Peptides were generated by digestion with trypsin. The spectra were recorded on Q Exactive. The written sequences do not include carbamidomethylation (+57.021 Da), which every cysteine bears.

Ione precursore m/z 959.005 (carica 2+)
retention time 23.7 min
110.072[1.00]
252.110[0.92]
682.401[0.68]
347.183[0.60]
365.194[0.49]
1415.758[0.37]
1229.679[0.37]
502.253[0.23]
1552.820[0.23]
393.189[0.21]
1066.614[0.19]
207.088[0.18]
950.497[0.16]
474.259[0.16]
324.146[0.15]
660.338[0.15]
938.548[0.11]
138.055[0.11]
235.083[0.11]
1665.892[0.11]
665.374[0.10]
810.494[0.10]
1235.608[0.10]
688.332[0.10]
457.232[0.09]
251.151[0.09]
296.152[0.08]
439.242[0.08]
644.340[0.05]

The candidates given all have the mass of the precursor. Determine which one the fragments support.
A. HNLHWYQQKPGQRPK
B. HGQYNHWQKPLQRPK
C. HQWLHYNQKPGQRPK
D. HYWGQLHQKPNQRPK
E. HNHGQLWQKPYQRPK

Candidate A: HNLHWYQQKPGQRPK. Matches among the b and y ions: 13 for A, 0 for B, 4 for C, 0 for D and 2 for E.

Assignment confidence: very high, 99%
Interpreted peaks: 110.07: H immonium | 235.08: b2-NH3 | 251.15: LH internal | 252.11: b2 | 296.15: HW-CO internal | 324.15: HW internal | 347.18: b3-H2O | 365.19: b3 | 439.24: PGQR internal | 474.26: a4 | 502.25: b4 | 660.34: a5 | 665.37: y6-NH3 | 682.40: y6 | 688.33: b5 | 810.49: y7 | 938.55: y8 | 950.50: precursor-NH3^2 | 1066.61: y9 | 1229.68: y10 | 1235.61: b9 | 1415.76: y11 | 1552.82: y12 | 1665.89: y13